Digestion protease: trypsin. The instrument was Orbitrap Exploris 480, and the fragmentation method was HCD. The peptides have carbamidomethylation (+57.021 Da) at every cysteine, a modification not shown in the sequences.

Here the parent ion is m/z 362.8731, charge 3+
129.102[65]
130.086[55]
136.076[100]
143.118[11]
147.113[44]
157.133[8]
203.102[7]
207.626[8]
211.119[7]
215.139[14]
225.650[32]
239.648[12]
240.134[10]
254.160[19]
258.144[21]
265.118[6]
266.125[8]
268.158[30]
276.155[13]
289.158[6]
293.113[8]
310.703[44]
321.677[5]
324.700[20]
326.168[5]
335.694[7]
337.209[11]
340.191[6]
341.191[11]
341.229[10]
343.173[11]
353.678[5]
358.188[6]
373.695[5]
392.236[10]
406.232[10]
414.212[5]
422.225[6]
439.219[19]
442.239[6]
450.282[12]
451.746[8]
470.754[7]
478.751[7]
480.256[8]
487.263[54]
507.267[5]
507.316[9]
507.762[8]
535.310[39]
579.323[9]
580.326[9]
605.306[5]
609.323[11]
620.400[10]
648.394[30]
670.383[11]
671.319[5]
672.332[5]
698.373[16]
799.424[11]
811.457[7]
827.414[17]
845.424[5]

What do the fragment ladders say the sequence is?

Given a precursor m/z of 362.8731 and a charge of 3+, the neutral mass equals 1085.597 Da.

y series from the C-terminal end, starting value H2O + H+ (19.018):
y1 147.113: +128.095 = K
y2 276.155: +129.042 = E
y3 439.219: +163.064 = Y
y5 609.323: +170.104 = a gap that fits A + V, or G + L/I (order open)
The whole peptide (MH+) lies 477.28 above the last y ion, matching a gap that this step does not resolve

The b ladder begins at 1.007 (a proton) and is read from the N-terminus:
b ion 341.229: +340.222 = a gap that this step does not resolve
b ion 535.310: +194.081 = a gap that fits G + H (order open)
b ion 648.394: +113.084 = L/I
b ion 811.457: +163.063 = Y
MH+ less water exceeds the last b ion by 257.14, corresponding to a gap that fits E + K, or R + T (order open)

Joining the ladders at b 341.229 and y 609.323: 137.06 = H
Joining the ladders at b 535.310 and y 609.323: 57.02 = G

Together the steps give <gap 340.222>HGLYEK, with each open stretch written as its mass. L stands for leucine or isoleucine, which have the same mass.

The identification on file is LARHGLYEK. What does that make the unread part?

340.222 Da is LAR, whose residues add up to 340.222.
Whole peptide: calculated 1085.598 Da, measured 1085.597.

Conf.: 99%
Fragment matches:
* 147.113 = y1
* 276.155 = y2
* 439.219 = y3
* 609.323 = y5
* 373.695 = y6²⁺
* 451.746 = y7²⁺
* 487.263 = y8²⁺
* 341.229 = b3
* 239.648 = b4²⁺
* 535.310 = b5
* 268.158 = b5²⁺
* 648.394 = b6
* 324.700 = b6²⁺
* 811.457 = b7
* 406.232 = b7²⁺
* 470.754 = b8²⁺
* 129.102 = y1-H2O
* 130.086 = y1-NH3
* 258.144 = y2-H2O
* 478.751 = y8-NH3²⁺
* 157.133 = a2
* 507.316 = a5
* 620.400 = a6
* 265.118 = YE-CO internal
* 293.113 = YE internal
* 422.225 = ARHG internal
* 136.076 = Y immonium